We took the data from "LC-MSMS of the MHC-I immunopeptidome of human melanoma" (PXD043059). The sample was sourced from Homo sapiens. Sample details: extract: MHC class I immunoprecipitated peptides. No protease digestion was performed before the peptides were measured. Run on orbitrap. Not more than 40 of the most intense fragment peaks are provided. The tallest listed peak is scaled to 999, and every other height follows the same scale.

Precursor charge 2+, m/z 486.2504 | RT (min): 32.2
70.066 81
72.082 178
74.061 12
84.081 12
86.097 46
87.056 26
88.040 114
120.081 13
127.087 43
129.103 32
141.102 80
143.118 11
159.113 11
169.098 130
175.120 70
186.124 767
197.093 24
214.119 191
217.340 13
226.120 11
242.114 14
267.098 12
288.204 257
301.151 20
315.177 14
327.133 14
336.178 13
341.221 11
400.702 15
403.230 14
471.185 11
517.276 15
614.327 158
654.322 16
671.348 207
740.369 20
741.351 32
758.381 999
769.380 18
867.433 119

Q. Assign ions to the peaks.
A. 70.066 is P immonium, 72.082 is V immonium, 86.097 is L/I immonium, 87.056 is a1, 88.040 is D immonium, 175.120 is y1, 186.124 is a2, 197.093 is b2-NH3, 214.119 is b2, 242.114 is SGP internal, 288.204 is y2, 301.151 is b3, 327.133 is PND internal, 336.178 is y6^2, 403.230 is y3, 517.276 is y4, 614.327 is y5, 654.322 is y6-NH3, 671.348 is y6, 740.369 is y7-H2O, 741.351 is y7-NH3, 758.381 is y7

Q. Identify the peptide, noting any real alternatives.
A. NVSGPNDLR - firm, 99%

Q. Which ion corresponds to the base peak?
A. m/z 758.381 is assigned as y7, that is, the last 7 residues (SGPNDLR), charge 1+.

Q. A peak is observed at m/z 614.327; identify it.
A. The identity of the m/z 614.327 peak is y5: the last 5 residues (PNDLR), charge 1+.